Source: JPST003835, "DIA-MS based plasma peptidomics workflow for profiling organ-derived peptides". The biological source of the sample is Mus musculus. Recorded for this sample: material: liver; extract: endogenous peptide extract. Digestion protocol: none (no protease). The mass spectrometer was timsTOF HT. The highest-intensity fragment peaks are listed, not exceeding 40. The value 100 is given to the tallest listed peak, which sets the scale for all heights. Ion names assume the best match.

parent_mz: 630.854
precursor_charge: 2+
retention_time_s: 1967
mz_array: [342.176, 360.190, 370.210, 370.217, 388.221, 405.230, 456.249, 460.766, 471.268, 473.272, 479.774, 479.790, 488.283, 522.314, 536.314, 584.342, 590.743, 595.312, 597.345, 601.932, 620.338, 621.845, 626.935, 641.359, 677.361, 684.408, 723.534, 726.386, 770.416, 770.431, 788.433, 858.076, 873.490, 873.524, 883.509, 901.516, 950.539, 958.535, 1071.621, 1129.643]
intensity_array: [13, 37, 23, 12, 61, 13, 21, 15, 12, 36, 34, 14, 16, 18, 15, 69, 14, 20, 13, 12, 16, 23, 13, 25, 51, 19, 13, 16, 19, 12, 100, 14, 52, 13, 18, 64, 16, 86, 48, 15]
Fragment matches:
  342.176 y4-H2O
  360.190 y4
  370.210 b4-H2O
  388.221 b4
  456.249 y5-NH3
  473.272 y5
  479.774 b10²⁺
  536.314 b11²⁺
  584.342 b6
  620.338 y6
  621.845 p-H2O²⁺
  641.359 b7
  677.361 y7
  770.416 b8-H2O
  788.433 b8
  873.490 y9
  873.524 a9
  883.509 b9-H2O
  901.516 b9
  958.535 b10
  1071.621 b11
Best match: ASKTPVGFIGLGN
Probability: 99%
PTMs: none
Formula: C57H93N15O17
Monoisotopic mass: 1259.6874 Da
Explained intensity: 75%
Backbone bonds with an ion: 7 of 12
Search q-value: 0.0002
From protein: 3-hydroxyisobutyrate dehydrogenase, mitochondrial (Hibadh, Q99L13)
Position in protein: 36-48
Species: Mus musculus
Precursor neutral mass: 1259.693 Da